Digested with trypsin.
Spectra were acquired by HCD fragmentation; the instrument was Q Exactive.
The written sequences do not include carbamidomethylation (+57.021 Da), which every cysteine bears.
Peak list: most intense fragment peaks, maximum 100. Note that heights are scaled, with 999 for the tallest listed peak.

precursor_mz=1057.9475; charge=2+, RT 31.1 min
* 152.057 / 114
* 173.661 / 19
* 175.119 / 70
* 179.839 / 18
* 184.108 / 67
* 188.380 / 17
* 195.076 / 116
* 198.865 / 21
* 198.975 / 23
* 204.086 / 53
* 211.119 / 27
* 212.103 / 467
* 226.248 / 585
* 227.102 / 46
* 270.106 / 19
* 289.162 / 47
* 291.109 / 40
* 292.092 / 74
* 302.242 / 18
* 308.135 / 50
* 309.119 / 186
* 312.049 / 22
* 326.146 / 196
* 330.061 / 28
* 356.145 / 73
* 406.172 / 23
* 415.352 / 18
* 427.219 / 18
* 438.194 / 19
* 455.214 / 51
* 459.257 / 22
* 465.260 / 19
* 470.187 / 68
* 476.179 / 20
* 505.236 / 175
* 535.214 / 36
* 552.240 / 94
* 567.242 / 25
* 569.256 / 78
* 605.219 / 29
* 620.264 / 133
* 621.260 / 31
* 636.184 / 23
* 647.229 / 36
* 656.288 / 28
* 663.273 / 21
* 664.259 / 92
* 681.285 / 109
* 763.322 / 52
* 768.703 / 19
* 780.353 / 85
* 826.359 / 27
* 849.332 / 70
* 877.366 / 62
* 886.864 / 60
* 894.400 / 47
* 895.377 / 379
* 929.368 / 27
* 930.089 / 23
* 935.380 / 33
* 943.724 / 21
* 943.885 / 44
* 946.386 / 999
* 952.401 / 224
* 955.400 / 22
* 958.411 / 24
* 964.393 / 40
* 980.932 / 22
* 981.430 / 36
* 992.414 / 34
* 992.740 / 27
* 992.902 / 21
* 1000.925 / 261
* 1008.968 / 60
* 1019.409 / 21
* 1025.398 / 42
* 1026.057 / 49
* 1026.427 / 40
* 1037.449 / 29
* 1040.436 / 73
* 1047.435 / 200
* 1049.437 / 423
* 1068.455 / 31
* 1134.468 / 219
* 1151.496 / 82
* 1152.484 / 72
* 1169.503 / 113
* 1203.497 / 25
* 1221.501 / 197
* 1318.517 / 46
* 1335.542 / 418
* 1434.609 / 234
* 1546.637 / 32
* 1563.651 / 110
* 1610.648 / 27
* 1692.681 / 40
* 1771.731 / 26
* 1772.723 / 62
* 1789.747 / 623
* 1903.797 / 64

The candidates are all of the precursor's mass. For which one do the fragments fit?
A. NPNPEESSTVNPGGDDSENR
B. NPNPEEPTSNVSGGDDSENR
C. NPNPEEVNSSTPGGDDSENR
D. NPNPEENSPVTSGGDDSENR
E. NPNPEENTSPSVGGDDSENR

C; NPNPEEVNSSTPGGDDSENR. Matched b and y fragment ions: 20 for A, 18 for B, 28 for C, 18 for D and 18 for E.

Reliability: 99%
Annotation: {"y1": 175.119, "y2": 289.162, "y4": 505.236, "y5": 620.264, "y8": 849.332, "y9": 946.386, "y10": 1047.435, "y11": 1134.468, "y12": 1221.501, "y13": 1335.542, "y14": 1434.609, "y15": 1563.651, "y16": 1692.681, "y17": 1789.747, "y17^2": 895.377, "y18": 1903.797, "y18^2": 952.401, "y19^2": 1000.925, "b2": 212.103, "b3": 326.146, "b5": 552.240, "b6": 681.285, "b7": 780.353, "b8": 894.400, "b9": 981.430, "b10": 1068.455, "b11": 1169.503, "b16": 1610.648, "y9-17": 929.368, "y12-18": 1203.497, "y13-17": 1318.517, "y15-17": 1546.637, "y17-18": 1771.731, "y17-17": 1772.723, "y17-17^2": 886.864, "y18-17^2": 943.885, "y19-17^2": 992.414, "b2-17": 195.076, "b3-18": 308.135, "b3-17": 309.119, "b4-17": 406.172, "b5-17": 535.214, "b6-18": 663.273, "b6-17": 664.259, "b7-17": 763.322, "b8-17": 877.366, "b9-17": 964.393, "b11-18": 1151.496, "b11-17": 1152.484, "a2": 184.108, "prec-17^2": 1049.437, "int PE": 227.102, "int PEE": 356.145, "int PEEV": 455.214, "int NPEE": 470.187, "int PNPEE": 567.242, "int PEEVN": 569.256, "int PEEVNS": 656.288}